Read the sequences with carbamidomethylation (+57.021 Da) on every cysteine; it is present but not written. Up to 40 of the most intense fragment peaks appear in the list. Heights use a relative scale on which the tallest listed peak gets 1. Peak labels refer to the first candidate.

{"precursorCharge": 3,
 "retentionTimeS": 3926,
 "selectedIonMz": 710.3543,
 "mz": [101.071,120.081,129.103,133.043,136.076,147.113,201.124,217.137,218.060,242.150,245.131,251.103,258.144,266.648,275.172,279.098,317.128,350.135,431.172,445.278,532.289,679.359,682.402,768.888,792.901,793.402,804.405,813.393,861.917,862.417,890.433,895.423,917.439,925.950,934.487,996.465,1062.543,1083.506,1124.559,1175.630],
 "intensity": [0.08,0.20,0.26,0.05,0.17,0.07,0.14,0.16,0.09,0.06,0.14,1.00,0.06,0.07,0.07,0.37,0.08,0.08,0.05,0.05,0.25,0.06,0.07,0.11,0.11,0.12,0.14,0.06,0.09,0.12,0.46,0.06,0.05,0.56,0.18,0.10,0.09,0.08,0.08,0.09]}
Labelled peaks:
147.113: y1
895.423: y8
996.465: y9
1083.506: y10
792.901: y14^2+
218.060: b2
317.128: b3
431.172: b4
129.103: y1-H2O
133.043: a1
136.076: imm Y
793.402: y14^2+ M+1
First choice: CGVNIPYKISTSTN(deam)CATIK as its M+1 isotope (85%)
PTMs: deamidation on N14; Calculated monoisotopic mass: 2127.0340 Da; Intensity explained: 20%; Bonds covered: 8 of 18; Order not shown by the fragments: C1-G2, P6-I9, S12-I18

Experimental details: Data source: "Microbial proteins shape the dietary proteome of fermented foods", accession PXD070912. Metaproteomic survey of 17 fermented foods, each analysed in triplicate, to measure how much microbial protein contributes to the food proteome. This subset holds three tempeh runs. Conditions of this sample: material: tempeh; extract: SDS lysate, S-Trap tryptic peptides. The sample was digested using trypsin. Recorded with HCD fragmentation (instrument: Orbitrap Exploris 480).